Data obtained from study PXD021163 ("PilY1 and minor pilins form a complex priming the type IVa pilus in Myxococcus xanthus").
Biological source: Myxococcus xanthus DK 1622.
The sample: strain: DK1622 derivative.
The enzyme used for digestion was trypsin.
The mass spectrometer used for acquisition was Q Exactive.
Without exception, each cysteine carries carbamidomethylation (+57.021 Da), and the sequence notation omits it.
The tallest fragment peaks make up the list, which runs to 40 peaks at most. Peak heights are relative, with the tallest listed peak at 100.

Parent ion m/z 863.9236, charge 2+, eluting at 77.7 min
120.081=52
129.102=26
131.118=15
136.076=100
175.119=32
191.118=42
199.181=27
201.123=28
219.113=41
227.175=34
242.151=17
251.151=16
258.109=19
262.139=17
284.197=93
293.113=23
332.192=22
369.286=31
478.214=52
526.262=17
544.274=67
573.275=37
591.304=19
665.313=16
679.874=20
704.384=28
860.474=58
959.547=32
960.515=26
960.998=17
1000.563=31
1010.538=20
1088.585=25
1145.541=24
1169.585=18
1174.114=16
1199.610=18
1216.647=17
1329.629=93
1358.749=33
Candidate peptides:
* AFYEQEVGVLISEDK (prob. 90%)
Modified residues: none
Elemental formula: C78H119N17O27
Intensity explained: 40%
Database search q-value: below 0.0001
Organism: Myxococcus xanthus
Neutral mass: 1725.833 Da
Fragment ions: 120.081 is immonium F, 129.102 is y1-18, 136.076 is immonium Y, 191.118 is a2, 219.113 is b2, 262.139 is y2, 478.214 is y4, 591.304 is y5, 704.384 is y6, 860.474 is y8, 959.547 is y9, 1088.585 is y10, 1199.610 is y11-17, 1216.647 is y11